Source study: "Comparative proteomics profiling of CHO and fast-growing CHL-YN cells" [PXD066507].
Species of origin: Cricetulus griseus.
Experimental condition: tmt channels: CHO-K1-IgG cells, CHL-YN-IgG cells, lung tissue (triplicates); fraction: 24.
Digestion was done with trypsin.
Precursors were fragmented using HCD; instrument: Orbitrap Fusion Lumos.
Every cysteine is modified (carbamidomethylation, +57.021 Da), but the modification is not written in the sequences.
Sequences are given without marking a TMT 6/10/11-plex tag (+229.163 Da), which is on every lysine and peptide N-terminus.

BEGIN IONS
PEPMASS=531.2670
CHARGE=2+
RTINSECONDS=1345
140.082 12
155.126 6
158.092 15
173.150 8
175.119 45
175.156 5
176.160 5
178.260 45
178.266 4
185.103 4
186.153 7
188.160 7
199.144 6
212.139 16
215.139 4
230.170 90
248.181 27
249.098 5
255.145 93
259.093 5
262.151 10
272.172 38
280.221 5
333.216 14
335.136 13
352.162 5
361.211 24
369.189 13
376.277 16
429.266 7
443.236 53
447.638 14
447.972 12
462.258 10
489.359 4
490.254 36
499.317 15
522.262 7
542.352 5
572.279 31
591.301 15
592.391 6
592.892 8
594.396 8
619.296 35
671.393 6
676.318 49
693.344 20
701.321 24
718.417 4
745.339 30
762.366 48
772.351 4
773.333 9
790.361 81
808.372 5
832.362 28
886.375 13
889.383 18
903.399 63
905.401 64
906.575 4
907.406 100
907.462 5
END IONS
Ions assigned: {"175.119": "y(1)", "272.172": "y(2)", "443.236": "y(4)", "572.279": "y(5)", "701.321": "y(6)", "361.211": "b(1)", "490.254": "b(2)", "619.296": "b(3)", "676.318": "b(4)", "790.361": "b(5)", "158.092": "y(1)-NH3", "255.145": "y(2)-NH3", "369.189": "y(3)-NH3", "772.351": "b(5)-H2O", "773.333": "b(5)-NH3", "333.216": "a(1)", "462.258": "a(2)", "591.301": "a(3)", "762.366": "a(5)", "522.262": "p-H2O++", "259.093": "internal-EE", "230.170": "cleaved tag"}
First choice: MEEGNPR 99%
Chemical formula: C40[13C]4H73N12[15N]O15S
Calculated monoisotopic mass: 1060.5174 Da
Precursor mass error: +1.9 ppm
Explained intensity: 53%
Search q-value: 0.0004
Precursor neutral mass: 1060.519 Da
Order not shown by the fragments: none